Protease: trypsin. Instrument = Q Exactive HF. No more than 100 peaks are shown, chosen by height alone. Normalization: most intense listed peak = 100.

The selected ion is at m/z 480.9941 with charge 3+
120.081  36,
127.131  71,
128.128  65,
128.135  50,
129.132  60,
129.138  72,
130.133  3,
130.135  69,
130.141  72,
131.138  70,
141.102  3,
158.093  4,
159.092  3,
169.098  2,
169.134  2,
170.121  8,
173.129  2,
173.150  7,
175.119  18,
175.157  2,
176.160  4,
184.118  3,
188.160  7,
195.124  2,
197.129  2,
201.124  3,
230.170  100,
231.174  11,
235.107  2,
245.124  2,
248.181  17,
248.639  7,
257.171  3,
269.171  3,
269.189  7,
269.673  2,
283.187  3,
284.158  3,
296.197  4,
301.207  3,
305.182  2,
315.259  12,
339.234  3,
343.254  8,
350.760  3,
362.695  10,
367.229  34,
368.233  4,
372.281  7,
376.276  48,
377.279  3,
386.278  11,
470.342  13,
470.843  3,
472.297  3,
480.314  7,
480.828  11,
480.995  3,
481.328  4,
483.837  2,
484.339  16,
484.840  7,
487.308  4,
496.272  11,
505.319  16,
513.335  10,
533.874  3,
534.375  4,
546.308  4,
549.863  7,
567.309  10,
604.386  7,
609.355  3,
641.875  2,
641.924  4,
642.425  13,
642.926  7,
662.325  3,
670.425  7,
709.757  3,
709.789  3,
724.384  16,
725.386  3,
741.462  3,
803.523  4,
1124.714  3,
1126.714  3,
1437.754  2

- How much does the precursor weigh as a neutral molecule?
  1439.960 Da, obtained as 3 × (m/z − 1.00728).

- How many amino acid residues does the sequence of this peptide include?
  9 amino acid residues.

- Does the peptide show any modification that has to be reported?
  Yes, list a TMT 6/10/11-plex tag on the N-terminus and a TMT 6/10/11-plex tag on K2.

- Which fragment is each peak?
  intact tag at 230.170, reporter at 130.141, reporter at 129.138, reporter at 127.131, reporter at 131.138, reporter at 130.135, reporter at 128.128, reporter at 129.132, reporter at 128.135, y1 at 175.119, b5^2+ at 484.339, a1 at 315.259, intact tag M+1 at 231.174, b3^2+ at 386.278, b1 at 343.254, y8^2+ at 549.863, y6 at 670.425, b5^2+ M+1 at 484.840, precursor^3+ M+1 at 481.328, b6^2+ M+1 at 534.375, y1-NH3 at 158.093, b2^2+ at 350.760, b6^2+ at 533.874, precursor^3+ at 480.995, reporter at 130.133, y7 at 741.462, y2-NH3 at 245.124

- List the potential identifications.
  (+229.16)-IK(+229.16)APVVLSR (prob. 99%)

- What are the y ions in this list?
  y1, y6, y7 and y8.

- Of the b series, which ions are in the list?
  b1, b2, b3, b5 and b6.

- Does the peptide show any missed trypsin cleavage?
  No cut occurred after K2, so the count is 1.